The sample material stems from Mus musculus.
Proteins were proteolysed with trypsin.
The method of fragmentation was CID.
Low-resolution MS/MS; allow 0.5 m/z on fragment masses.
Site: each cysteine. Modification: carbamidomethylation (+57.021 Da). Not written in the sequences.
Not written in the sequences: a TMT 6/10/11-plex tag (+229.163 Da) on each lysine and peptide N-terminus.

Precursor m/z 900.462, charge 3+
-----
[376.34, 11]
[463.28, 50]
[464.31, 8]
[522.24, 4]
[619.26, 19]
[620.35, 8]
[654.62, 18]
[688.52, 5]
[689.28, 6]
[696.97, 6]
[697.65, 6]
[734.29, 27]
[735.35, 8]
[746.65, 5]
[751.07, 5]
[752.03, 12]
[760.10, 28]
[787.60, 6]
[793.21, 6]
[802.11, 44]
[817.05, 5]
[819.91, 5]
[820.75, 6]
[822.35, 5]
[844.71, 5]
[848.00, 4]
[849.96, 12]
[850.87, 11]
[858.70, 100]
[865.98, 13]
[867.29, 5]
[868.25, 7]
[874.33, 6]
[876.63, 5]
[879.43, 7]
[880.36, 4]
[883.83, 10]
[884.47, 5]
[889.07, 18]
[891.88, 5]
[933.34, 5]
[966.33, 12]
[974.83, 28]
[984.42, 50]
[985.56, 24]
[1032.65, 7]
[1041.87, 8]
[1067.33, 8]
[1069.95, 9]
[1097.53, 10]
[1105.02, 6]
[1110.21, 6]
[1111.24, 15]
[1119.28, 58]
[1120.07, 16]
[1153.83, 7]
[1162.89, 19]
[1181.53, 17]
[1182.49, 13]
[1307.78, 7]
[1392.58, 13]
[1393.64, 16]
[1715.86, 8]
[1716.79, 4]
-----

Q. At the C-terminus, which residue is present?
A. K, lysine.

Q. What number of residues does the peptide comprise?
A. Number of residues: 20.

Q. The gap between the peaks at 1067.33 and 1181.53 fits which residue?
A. Gap 114.20: asparagine (N), residue mass 114.04.

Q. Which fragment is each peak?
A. 376.34 -> y1, 463.28 -> y2, 464.31 -> y2 isotope, 619.26 -> y4, 620.35 -> y4 isotope, 654.62 -> y10 2+, 696.97 -> b10 2+, 734.29 -> y5, 735.35 -> y5 isotope, 760.10 -> y12 2+, 802.11 -> b12 2+, 817.05 -> y13 2+, 858.70 -> b13 2+, 879.43 -> y6-H2O, 966.33 -> y7-H2O, 984.42 -> y7, 985.56 -> y7 isotope, 1067.33 -> b7, 1069.95 -> b17 2+, 1097.53 -> y8, 1119.28 -> b18 2+, 1162.89 -> b19 2+, 1181.53 -> b8, 1182.49 -> b8 isotope, 1307.78 -> y10, 1392.58 -> b10, 1715.86 -> b13, 1716.79 -> b13 isotope

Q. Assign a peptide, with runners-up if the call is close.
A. MYDLNSNNPNPIISYDGVSK 0.99

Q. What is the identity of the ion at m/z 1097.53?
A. The peak at m/z 1097.53 is the ion y8, which here means the last 8 residues (ISYDGVSK), charge 1+.

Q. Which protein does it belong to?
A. Target of rapamycin complex subunit LST8 (Mlst8, Q9DCJ1), residues 67 to 86.